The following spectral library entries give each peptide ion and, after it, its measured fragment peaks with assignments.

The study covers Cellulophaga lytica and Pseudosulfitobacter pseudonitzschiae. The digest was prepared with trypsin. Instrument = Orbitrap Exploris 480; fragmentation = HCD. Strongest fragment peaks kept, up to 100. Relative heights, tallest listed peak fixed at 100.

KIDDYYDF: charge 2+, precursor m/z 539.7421
101.071=3,
102.056=4,
104.053=4,
110.071=48,
120.081=100 imm(F),
129.102=32,
136.076=85 imm(Y),
147.113=4,
149.060=3,
155.093=3,
166.086=84 y1+,
169.134=6,
175.119=7,
181.109=3,
197.165=4,
199.108=3,
200.072=3,
200.140=3,
201.123=3,
209.104=3,
214.192=5 a2+,
215.140=3,
217.137=4,
221.092=4,
231.097=3,
235.109=12,
240.134=4,
242.187=4 b2+,
244.165=4,
246.076=10,
247.114=3,
247.144=10,
251.102=3 int. DY-CO,
263.103=9 y2-H2O+,
279.097=13 int. DY,
281.114=31 y2+,
299.138=3,
310.167=5,
314.183=4,
336.147=10,
339.206=4 b3-H2O+,
344.146=5 int. IDD,
354.156=34,
357.215=13 b3+,
377.257=4,
394.125=14 int. DDY,
426.236=14,
430.180=9,
442.164=4 int. DYY,
444.175=3 y3+,
444.249=3 a4+,
444.688=3,
454.231=7 b4-H2O+,
465.701=7,
467.707=3,
472.240=19 b4+,
475.250=4,
479.216=3,
479.697=5,
489.714=9,
492.285=3,
494.708=3,
495.291=3,
503.227=3,
503.720=8,
504.208=3,
507.211=4 int. IDDY,
512.298=4,
520.273=3,
522.278=3,
523.265=11,
525.234=8,
525.744=5,
534.219=2,
557.189=7 int. DDYY,
587.305=3,
589.298=6,
590.292=5,
607.308=15 a5+,
617.295=6 b5-H2O+,
635.304=43 b5+,
652.266=4,
653.276=57,
655.274=4,
724.313=2,
741.390=4,
750.296=9,
753.364=4,
770.375=16 a6+,
780.357=3 b6-H2O+,
798.370=13 b6+,
801.455=3,
836.422=4,
852.338=3,
869.369=14,
885.407=4,
895.389=4 b7-H2O+,
913.397=31 b7+,
930.379=3,
940.402=2
Confidence: near certain

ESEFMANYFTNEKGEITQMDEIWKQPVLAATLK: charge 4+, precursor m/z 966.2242
102.055=18 a1+,
104.053=11 imm(M),
107.446=13,
120.081=63 imm(F),
129.102=45 y1-H2O+,
136.076=19 imm(Y),
147.113=12 y1+,
159.092=16 imm(W),
199.071=21 b2-H2O+,
201.123=12,
228.134=11,
243.141=10,
247.143=12,
251.120=21,
279.115=11,
310.105=11,
315.175=10,
328.113=42 b3-H2O+,
346.122=35 b3+,
355.123=12,
356.229=13,
361.242=10 y3+,
432.279=10 y4+,
447.186=20,
457.171=13,
475.183=43 b4-H2O+,
493.197=12 b4+,
627.884=11 y11++,
670.280=11,
785.413=11,
812.522=34 y8+,
825.400=34,
836.396=20,
845.450=10,
881.468=11 y23+++,
885.430=12,
907.444=21,
909.479=19,
912.435=18,
915.154=13 y24+++,
940.577=23 y9+,
942.915=13,
957.477=18,
957.967=33,
960.487=13,
962.471=12,
964.167=13 y25+++,
964.510=37,
986.534=12 y17++,
989.493=18,
990.521=10,
999.946=30,
1000.456=59,
1000.934=22,
1018.853=31,
1031.493=17,
1032.016=16,
1042.488=12,
1056.522=45 y27+++,
1057.210=38,
1057.514=57,
1057.970=16,
1074.541=23,
1074.861=18,
1080.224=42 y28+++,
1080.549=100 y28+++ 13C,
1088.021=18,
1088.516=26,
1090.561=12,
1091.557=24,
1105.555=13,
1113.042=20,
1113.528=40,
1118.556=13,
1123.909=18 y29+++,
1124.228=60,
1136.089=18 y20++,
1136.603=30,
1137.588=11,
1141.599=13,
1142.632=15,
1144.587=23,
1145.575=13,
1161.538=12,
1167.562=11,
1170.567=13,
1172.928=13 y30+++,
1180.592=13,
1200.154=17 y21++,
1202.099=13,
1205.096=14,
1216.608=14,
1245.634=45,
1269.627=14,
1270.641=20,
1271.093=14,
1372.726=14,
1576.799=15,
1649.792=13,
3012.810=11
Confidence: near certain

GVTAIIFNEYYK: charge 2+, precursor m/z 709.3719
101.071=4,
108.501=4,
120.081=4 imm(F),
121.056=2,
121.066=2,
129.066=8,
129.102=39 a2+,
129.114=2,
130.086=3 y1-NH3+,
136.076=7 imm(Y),
145.097=9 int. TA-CO,
147.113=10 y1+,
155.082=5 int. TA-H2O,
157.097=17 b2+,
157.134=4 int. AI-CO,
173.092=15 int. TA,
185.129=4 int. AI,
199.181=4 int. II-CO,
200.104=3,
213.124=5,
226.119=4,
227.176=3 int. II,
228.134=3,
233.166=3,
240.134=31 b3-H2O+,
243.146=5,
244.094=6 int. NE,
258.145=26 b3+,
262.118=4 int. FN,
278.155=3,
283.177=7,
285.155=2,
286.176=11 int. TAI,
292.165=2 y2-H2O+,
298.210=2 int. AII,
301.188=5 a4+,
302.098=2,
310.176=11 y2+,
311.172=47 b4-H2O+,
315.128=2,
325.186=3,
329.182=34 b4+,
343.199=6,
379.235=3,
391.161=8 int. FNE,
391.237=4,
396.262=3,
397.248=4,
399.260=2 int. TAII,
407.156=7 int. NEY,
412.143=2,
414.270=9 a5+,
424.254=7 b5-H2O+,
430.156=2,
442.267=19 b5+,
473.239=15 y3+,
476.253=2,
504.245=6 int. IFNE,
504.329=2,
509.210=2,
526.236=2,
554.225=7 int. FNEY,
584.275=2 y4-H2O+,
589.331=2,
589.810=3,
590.322=2,
602.280=9 y4+,
617.331=3,
622.296=2,
639.318=3,
653.855=4,
667.305=6,
675.297=2,
699.302=3 y5-NH3+,
716.325=24 y5+,
717.319=5,
767.420=3,
788.385=3,
819.474=3,
830.370=3,
846.369=3 y6-NH3+,
848.947=2,
849.455=3,
863.180=3,
863.394=76 y6+,
901.453=2,
906.474=2,
934.484=4,
959.467=2,
963.984=4,
976.100=2,
976.217=3,
976.478=100 y7+,
976.740=2,
1081.558=2,
1089.562=48 y8+,
1160.601=19 y9+,
1178.612=18,
1261.644=11 y10+,
1262.669=5
Confidence: near certain

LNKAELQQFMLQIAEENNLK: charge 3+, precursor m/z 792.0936
101.071=16 imm(Q),
102.055=6 imm(E),
104.053=13 imm(M),
110.071=7,
120.081=34 imm(F),
129.102=23 y1-H2O+,
131.118=5,
136.076=10,
147.113=8 y1+,
173.092=4 int. AE-CO,
186.088=4,
201.088=4 int. AE,
203.122=5,
214.156=5 int. LQ-CO,
217.136=7 int. ML-CO,
228.135=6 b2+,
242.150=19 int. LQ,
245.131=6 int. ML,
250.119=5,
257.125=4 int. QQ,
279.117=5 int. FM,
362.205=4,
373.190=6 int. MLQ,
374.242=5 y3+,
443.223=4 int. NKAE,
463.258=12 b8++,
476.245=16,
488.285=11 y4+,
520.773=11 y9-H2O++,
522.795=14,
528.291=4,
536.792=16 b9++,
538.287=4,
556.308=14 b5+,
557.323=4,
564.315=7,
572.304=5,
589.331=35,
602.312=11 b10++,
617.335=19 y5+,
631.296=4,
648.322=4,
658.854=5 b11++,
667.358=7,
669.397=12 b6+,
670.389=5,
671.306=6,
688.400=31,
695.333=5,
714.376=4 b12-NH3++,
722.881=5 b12++,
728.360=5 y6-H2O+,
729.341=9 y6-NH3+,
731.413=6,
733.389=5,
746.369=37 y6+,
780.426=5 b7-NH3+,
790.433=14,
797.451=13 b7+,
800.383=6 y7-NH3+,
812.502=16,
813.460=5,
817.406=100 y7+,
819.439=44,
823.429=5,
887.408=6,
894.477=8,
895.454=5,
903.513=4,
908.490=6 b8-NH3+,
912.468=5 y8-H2O+,
918.503=7,
925.511=17 b8+,
929.467=4,
930.489=60 y8+,
1033.531=5,
1040.553=5 y9-H2O+,
1041.524=25 y9-NH3+,
1058.546=32 y9+,
1060.516=7,
1072.581=15 b9+,
1073.571=8,
1074.581=9,
1075.561=5,
1090.552=11,
1097.644=9,
1102.557=6,
1154.596=4 y10-NH3+,
1156.576=7,
1163.547=5,
1171.634=21 y10+,
1186.608=9 b10-NH3+,
1203.622=24 b10+,
1285.626=5,
1302.680=10 y11+,
1316.705=12 b11+,
1334.615=7,
1444.773=5 b12+,
1454.824=7,
1457.673=9
Confidence: very likely